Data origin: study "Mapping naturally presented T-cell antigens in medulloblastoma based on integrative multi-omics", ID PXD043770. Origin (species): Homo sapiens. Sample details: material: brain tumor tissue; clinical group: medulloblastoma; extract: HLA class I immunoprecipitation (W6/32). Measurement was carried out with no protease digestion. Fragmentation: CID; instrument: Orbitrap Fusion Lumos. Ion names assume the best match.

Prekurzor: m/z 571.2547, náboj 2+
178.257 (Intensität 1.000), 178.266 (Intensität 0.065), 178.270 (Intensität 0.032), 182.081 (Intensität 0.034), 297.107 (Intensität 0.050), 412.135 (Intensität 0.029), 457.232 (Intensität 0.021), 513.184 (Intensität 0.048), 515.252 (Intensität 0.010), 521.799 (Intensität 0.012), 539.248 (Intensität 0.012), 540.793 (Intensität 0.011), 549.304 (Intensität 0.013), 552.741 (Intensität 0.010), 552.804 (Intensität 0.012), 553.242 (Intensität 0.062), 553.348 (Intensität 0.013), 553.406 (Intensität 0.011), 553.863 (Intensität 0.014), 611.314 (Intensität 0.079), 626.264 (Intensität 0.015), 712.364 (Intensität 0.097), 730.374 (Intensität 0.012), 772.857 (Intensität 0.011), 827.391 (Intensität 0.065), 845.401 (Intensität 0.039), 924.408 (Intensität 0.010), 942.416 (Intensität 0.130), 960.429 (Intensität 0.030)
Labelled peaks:
y1	182.081
y2	297.107
y3	412.135
y4	513.184
y5	626.264
b6	730.374
b7	845.401
b8	960.429
b5-18	611.314
b6-18	712.364
b7-18	827.391
b8-18	942.416
Candidates, best first:
#1 ETERLTDDY (99%)
Mods: none | Theoretical neutral mass: 1140.4935 Da | Error: +1.2 ppm | Explained intensity: 32% | Backbone bonds with an ion: 5 of 8 | Protein: Integrin alpha-3 (ITGA3, P26006) | Taxon: Homo sapiens | Precursor neutral mass: 1140.495 Da